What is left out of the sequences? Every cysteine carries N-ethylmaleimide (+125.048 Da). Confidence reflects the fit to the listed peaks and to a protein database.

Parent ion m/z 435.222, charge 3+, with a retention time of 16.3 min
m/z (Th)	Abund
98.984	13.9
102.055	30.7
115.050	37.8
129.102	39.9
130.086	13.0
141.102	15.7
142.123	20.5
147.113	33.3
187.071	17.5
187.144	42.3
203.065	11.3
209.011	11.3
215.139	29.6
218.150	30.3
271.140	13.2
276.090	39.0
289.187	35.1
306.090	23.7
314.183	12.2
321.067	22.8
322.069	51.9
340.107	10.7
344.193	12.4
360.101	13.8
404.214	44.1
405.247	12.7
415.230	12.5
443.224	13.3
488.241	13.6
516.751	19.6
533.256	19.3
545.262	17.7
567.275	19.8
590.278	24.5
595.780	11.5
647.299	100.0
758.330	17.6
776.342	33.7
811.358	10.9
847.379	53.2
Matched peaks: 147.113: y1 +K, 218.150: y2 +A, 289.187: y3 +A, 404.214: y4 +D, 533.256: y5 +E, 590.278: y6 +G, 647.299: y7 +G, 776.342: y8 +E, 847.379: y9 +A, 488.241: y10(2+) +K, 129.102: y1-H2O, 130.086: y1-NH3, 758.330: y8-H2O, 115.050: int(GG), 187.071: int(EG), 187.144: int(LT-CO), 215.139: int(LT), 102.055: imm(E)
Putative IDs: {"NLTKAEGGEDAAK": "99%"}
Chemical formula: C53H90N16O22 | Theoretical neutral mass: 1302.6416 Da | Matched intensity: 61% | Bond coverage: 10 of 12 | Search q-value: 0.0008 | From protein: Proteasomal ubiquitin receptor ADRM1 homolog (rpn-13, Q09289) | Residues: 335-347 | Organism: Caenorhabditis elegans | Termini: one end was not made by the enzyme | Stretches of unproven order: N1-T3

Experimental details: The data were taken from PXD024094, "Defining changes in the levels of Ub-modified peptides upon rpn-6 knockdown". This one is from Caenorhabditis elegans. Study of how proteasome loss changes ubiquitinated peptides in young adult Caenorhabditis elegans. Day-5 adult worms were fed control vector RNAi or rpn-6 RNAi, and diGly-modified peptides were enriched and quantified label-free. Sample conditions: material: whole worms; genotype: wild type; time: day 5 of adulthood; extract: diGly (K-ε-GG) peptide enrichment; treatment: rpn-6 RNAi. Proteolysis: trypsin. Acquisition details: instrument Q Exactive HF, fragmentation HCD.